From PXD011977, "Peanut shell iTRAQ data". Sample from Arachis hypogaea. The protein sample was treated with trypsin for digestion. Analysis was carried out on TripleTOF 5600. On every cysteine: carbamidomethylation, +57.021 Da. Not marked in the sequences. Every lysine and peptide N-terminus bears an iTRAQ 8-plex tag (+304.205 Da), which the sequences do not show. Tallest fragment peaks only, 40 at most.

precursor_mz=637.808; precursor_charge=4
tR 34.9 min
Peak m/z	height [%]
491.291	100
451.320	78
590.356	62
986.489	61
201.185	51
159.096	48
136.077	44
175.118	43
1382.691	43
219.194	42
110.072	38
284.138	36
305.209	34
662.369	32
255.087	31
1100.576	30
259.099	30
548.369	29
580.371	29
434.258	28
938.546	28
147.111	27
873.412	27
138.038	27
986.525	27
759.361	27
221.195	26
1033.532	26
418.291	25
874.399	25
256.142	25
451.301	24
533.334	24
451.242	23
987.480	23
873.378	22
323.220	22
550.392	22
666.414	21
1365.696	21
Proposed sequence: WVASTDSDPWILNHGDFQR
Reliability: highly likely
Mods: only the fixed ones | Elemental formula: C108[13C]7H166N31[15N]O34 | Calculated monoisotopic mass: 2547.2449 Da | Share of listed intensity explained: 32% | Backbone bonds with an ion: 7 of 18 | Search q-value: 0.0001 | Source protein: Alpha/beta hydrolase fold-3 domain-containing protein (Ahy_A05g025007, A0A445D7E7) | Position in protein: 146-164 | Measured neutral mass: 2547.203 Da
Labelled peaks:
110.072: immonium H
175.118: y1
491.291: b1
590.356: b2
759.361: y6
873.412: y7
986.489: y8
1033.532: b7-H2O
1365.696: y11-NH3
1382.691: y11